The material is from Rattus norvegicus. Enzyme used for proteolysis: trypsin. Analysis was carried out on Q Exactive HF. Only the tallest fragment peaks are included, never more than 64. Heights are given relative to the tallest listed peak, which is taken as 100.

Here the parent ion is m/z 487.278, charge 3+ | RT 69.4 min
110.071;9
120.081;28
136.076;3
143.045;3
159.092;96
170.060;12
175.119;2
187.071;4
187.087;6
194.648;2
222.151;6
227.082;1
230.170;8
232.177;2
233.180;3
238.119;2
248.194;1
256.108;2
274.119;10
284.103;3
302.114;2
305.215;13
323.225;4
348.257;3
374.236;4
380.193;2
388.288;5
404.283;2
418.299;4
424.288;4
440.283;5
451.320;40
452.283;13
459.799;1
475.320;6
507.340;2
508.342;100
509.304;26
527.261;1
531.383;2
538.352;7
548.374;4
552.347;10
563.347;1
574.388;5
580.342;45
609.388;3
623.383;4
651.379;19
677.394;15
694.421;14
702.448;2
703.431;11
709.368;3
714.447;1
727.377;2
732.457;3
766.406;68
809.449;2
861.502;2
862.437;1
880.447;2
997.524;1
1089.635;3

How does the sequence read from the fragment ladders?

The precursor is at m/z 487.278, its charge is 3+, and its neutral mass is 1458.812 Da.

The y series goes from the C-terminus, and its starting value is water plus a proton (19.018):
y1 451.320: +432.302 = K(+304.21)
y2 508.342: +57.022 = G
y3 694.421: +186.079 = W
y4 809.449: +115.028 = D
Last y ion to whole peptide (MH+): 650.37 = residues not identified by this step

The b series goes from the N-terminus, and its starting value is a proton (1.007):
b1 452.283: +451.276 = F with the terminal +304.21
b2 509.304: +57.021 = G
b3 580.342: +71.038 = A
b4 651.379: +71.037 = A
b5 766.406: +115.027 = D
From the final b ion to the full peptide (MH+, water subtracted): 675.40 = residues not identified by this step

Match = (tmtpro)-FGAADWGK(tmtpro), mass (calc.) = 1458.812 Da.

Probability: 99%
Fragment assignments: {"120.081": "F immonium", "159.092": "W immonium", "187.071": "int. AD", "274.119": "int. DW-CO", "302.114": "int. DW", "305.215": "cleaved tag", "424.288": "a1", "451.320": "y1", "452.283": "b1", "508.342": "y2", "509.304": "b2", "552.347": "a3", "580.342": "b3", "623.383": "a4", "651.379": "b4", "677.394": "y3-NH3", "694.421": "y3", "766.406": "b5", "809.449": "y4"}